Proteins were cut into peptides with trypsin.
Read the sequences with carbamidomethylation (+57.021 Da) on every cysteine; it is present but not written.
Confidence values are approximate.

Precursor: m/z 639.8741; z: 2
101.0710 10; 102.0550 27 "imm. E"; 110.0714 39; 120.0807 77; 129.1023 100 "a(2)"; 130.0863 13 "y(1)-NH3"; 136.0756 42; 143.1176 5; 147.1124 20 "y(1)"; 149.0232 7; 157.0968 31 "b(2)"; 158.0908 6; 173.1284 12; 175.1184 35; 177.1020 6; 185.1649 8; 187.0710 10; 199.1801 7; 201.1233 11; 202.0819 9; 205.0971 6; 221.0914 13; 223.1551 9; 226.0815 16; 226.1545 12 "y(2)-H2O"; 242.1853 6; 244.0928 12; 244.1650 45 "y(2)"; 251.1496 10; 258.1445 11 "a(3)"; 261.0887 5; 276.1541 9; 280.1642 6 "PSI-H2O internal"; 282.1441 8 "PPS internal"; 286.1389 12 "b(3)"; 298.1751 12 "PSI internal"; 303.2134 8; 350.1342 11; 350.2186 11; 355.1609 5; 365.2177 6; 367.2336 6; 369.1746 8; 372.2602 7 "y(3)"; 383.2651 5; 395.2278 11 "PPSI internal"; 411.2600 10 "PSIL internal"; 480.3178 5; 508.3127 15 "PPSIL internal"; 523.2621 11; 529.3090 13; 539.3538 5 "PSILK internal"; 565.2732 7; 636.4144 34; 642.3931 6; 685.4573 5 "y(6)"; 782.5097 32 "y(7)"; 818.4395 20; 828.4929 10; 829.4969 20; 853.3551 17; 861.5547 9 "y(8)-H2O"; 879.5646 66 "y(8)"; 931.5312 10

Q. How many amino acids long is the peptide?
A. 12 residues long.

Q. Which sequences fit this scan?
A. GVENPPSILKPK [0.99]

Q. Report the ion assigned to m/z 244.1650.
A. The ion y(2) accounts for m/z 244.1650: the last 2 residues (PK), charge 1+.

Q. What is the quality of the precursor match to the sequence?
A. Theory gives m/z 639.8744; the error is then -0.5 ppm.

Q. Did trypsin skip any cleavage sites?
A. None.

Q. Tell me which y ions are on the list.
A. y1, y2, y3, y6, y7 and y8.